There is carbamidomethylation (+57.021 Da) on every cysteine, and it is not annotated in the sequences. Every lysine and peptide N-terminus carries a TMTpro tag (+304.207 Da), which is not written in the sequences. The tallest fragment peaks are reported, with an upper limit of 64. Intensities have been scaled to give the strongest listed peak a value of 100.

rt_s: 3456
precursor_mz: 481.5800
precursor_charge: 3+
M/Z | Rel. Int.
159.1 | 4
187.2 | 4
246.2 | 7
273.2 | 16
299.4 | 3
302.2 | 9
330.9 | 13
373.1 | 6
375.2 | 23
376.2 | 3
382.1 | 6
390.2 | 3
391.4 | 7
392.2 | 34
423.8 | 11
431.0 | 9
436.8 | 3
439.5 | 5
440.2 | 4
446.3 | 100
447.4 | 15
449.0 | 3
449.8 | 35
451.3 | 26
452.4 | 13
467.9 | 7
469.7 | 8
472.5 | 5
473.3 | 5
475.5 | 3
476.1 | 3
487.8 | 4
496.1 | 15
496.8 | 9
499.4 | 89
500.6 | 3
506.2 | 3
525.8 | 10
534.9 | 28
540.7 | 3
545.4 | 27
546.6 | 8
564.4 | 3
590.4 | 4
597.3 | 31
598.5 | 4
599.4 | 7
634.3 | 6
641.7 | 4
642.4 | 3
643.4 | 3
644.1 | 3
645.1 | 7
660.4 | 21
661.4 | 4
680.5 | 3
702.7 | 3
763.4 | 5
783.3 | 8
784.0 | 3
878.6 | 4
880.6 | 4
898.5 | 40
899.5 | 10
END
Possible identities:
#1 YEWDVAEAR (almost certain, 99%)
PTMs: only the fixed ones
Calculated monoisotopic mass: 1441.7162 Da
Error: +1.3 ppm
Matched intensity: 71%
Bonds covered: 6 of 8
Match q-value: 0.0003
From protein: Elongation factor 2 (Eef2, P58252)
Protein positions: 639-647
Organism: Mus musculus
Observed mass: 1441.718 Da
Peak assignments: 159.1 (W immonium), 246.2 (y2), 273.2 (y5 2+), 330.9 (y6 2+), 375.2 (y3), 376.2 (y3 M+1), 392.2 (b3 2+), 423.8 (y7 2+), 446.3 (y4), 447.4 (y4 M+1), 449.8 (b4 2+), 499.4 (b5 2+), 525.8 (b6-H2O 2+), 534.9 (b6 2+), 545.4 (y5), 546.6 (y5 M+1), 597.3 (b2), 598.5 (b2 M+1), 599.4 (b7 2+), 642.4 (y6-H2O), 660.4 (y6), 661.4 (y6 M+1), 783.3 (b3), 898.5 (b4), 899.5 (b4 M+1)

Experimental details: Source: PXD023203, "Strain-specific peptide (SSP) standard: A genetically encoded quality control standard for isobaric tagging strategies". Sample: Mus musculus. Proteolytic enzyme: trypsin. Instrument and fragmentation method: Orbitrap Eclipse, CID. MS2 resolution: low (0.5 m/z tolerance).